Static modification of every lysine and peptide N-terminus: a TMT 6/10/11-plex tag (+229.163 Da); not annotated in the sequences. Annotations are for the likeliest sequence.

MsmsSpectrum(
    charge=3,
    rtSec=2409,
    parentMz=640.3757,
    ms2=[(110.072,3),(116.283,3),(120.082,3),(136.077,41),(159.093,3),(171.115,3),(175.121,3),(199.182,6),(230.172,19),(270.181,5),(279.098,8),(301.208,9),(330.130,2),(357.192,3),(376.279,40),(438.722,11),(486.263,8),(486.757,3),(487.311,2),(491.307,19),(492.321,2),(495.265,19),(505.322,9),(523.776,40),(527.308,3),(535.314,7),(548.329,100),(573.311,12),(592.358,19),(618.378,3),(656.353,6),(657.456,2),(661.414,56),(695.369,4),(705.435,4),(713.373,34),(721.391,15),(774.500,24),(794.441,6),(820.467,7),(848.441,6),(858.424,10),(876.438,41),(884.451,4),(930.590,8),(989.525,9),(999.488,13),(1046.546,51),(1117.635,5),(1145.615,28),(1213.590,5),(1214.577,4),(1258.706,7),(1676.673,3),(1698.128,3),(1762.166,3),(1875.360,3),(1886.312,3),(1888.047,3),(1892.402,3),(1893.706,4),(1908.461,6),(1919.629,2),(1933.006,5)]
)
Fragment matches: 376.279 (y1 +K); 491.307 (y2 +D); 548.329 (y3 +G); 661.414 (y4 +I); 774.500 (y5 +I); 930.590 (y7 +GV); 301.208 (b1 +A); 527.308 (b3 +PE); 656.353 (b4 +E); 713.373 (b5 +G); 876.438 (b6 +Y); 989.525 (b7 +L); 1046.546 (b8 +G); 1145.615 (b9 +V); 1258.706 (b10 +I); 695.369 (b5-18); 858.424 (b6-18); 848.441 (a6); 171.115 (int LG); 136.077 (imm. Y); 230.172 (cleaved tag)
Peptide call: APEEGYLGVIIGDK
Probability: 0.99
PTMs: only the fixed ones
Elemental formula: C82[13C]8H145N17[15N]2O26
Calculated monoisotopic mass: 1918.0817 Da
Precursor error: +12.3 ppm
Intensity explained: 65%
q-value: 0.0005
Precursor neutral mass: 1918.105 Da
Order not fixed by the main ion series: P2-E3

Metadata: Protease: trypsin. The peptide ions were fragmented by HCD.